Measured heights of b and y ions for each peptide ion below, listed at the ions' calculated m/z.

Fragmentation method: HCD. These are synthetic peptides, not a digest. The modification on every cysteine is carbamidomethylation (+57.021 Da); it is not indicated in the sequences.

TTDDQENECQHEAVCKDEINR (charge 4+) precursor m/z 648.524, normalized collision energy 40
175.119	17	y1
203.103	41	b2
289.162	14	y2
402.246	25	y3
517.258	7	y8++
531.289	60	y4
617.298	21	y10++
646.315	100	y5
685.828	24	y11++
774.410	29	y6
829.872	19	y13++
894.394	20	y14++
934.441	58	y7
951.415	19	y15++
1033.510	27	y8
1104.547	39	y9
1233.589	23	y10
1370.648	15	y11

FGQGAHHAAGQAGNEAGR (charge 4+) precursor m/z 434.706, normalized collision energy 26
152.092	1	y3++
175.119	7	y1
205.097	5	b2
216.614	1	y4++
232.140	47	y2
269.461	1	b8+++
273.635	4	y5++
293.140	2	b9+++
302.146	1	y6++
303.178	60	y3
312.147	3	b10+++
333.156	4	b3
337.664	1	y7++
354.834	13	b11+++
368.170	3	b7++
378.513	1	b12+++
397.520	1	b13+++
401.694	1	y8++
403.688	7	b8++
430.204	3	y9++
432.220	40	y4
435.534	1	b14+++
439.207	13	b9++
461.214	1	b5
465.723	1	y10++
467.718	24	b10++
478.548	3	b15+++
530.249	3	y17+++
531.747	100	b11++
546.263	35	y5
567.265	24	b12++
595.776	21	b13++
598.273	2	b6
603.284	19	y6
652.798	13	b14++
674.322	5	y7
702.330	1	y15++
717.319	3	b15++
735.332	2	b7
806.369	3	b8
859.402	1	y9
877.406	2	b9
934.428	4	b10
1062.486	1	b11

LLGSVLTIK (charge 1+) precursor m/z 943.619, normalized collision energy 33
147.113	26	y1
227.175	32	b2
260.197	26	y2
284.197	20	b3
361.245	91	y3
371.229	40	b4
470.297	63	b5
474.329	100	y4
573.397	24	y5
583.381	21	b6
660.429	17	y6
684.429	34	b7
717.451	45	y7
797.513	12	b8
830.535	12	y8

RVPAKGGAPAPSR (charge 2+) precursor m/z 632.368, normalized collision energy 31
175.119	70	y1
256.177	47	b2
359.204	21	y3
504.783	81	y11++
552.362	33	b5
554.317	43	y12++
712.374	34	y8
905.532	56	b10
1008.559	100	y11
1089.616	23	b12
1107.627	78	y12

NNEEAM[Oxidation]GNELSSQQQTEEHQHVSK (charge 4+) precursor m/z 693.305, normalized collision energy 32
147.113	4	y1
229.093	16	b2
234.145	14	y2
333.213	9	y3
358.136	10	b3
470.272	10	y4
487.178	8	b4
547.765	5	y9++
551.592	3	y14+++
558.215	12	b5
598.331	7	y5
611.794	3	y10++
675.823	12	y11++
705.251	4	b6
735.390	9	y6
739.853	8	y12++
762.272	3	b7
783.369	31	y13++
826.885	100	y14++
864.432	5	y7
876.315	5	b8
883.427	29	y15++
947.948	12	y16++
993.475	5	y8
1004.970	3	y17++
1005.358	16	b9
1033.480	4	y18++
1094.522	12	y9
1222.581	5	y10